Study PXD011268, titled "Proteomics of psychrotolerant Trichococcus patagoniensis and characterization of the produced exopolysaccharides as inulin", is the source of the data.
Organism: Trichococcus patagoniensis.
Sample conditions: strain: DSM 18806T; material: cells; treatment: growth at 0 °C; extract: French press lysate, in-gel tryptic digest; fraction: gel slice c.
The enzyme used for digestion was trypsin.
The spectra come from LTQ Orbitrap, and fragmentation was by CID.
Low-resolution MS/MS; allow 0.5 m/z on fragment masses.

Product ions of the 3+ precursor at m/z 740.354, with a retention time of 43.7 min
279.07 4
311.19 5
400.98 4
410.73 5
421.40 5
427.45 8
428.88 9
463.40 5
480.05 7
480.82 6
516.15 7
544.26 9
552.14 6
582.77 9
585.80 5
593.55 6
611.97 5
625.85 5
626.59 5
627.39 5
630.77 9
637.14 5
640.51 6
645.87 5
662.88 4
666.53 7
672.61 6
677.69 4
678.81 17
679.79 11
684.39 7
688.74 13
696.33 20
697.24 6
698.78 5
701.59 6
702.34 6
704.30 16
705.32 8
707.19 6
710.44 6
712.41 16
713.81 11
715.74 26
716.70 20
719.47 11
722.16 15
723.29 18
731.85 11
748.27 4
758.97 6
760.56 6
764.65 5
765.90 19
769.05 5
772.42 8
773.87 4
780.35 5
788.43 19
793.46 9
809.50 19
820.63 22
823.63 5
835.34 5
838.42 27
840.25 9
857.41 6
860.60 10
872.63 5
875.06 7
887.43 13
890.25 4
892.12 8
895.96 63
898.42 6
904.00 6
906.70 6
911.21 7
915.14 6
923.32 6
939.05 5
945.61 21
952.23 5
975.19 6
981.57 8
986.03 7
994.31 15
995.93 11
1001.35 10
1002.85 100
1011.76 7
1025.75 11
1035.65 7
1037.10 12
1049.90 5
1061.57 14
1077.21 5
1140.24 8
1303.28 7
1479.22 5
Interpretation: DVDVDNGFHM[Oxidation]WVVSDNLLK
How sure: very high, 99%
Alternatives: nothing close
PTMs: oxidation on M10
Calculated mass: 2218.0365 Da
Protein match: Aspartate-semialdehyde dehydrogenase (asd, A0A2T5IRF1)
Fragment matches:
b5+ 544.26
y16+++ 630.77
b13++ 765.90
y7+ 788.43
b14++ 809.50
y14++ 838.42
y8+ 887.43
y15++ 895.96
y16++ 945.61
y17++ 1002.85
b18++ 1037.10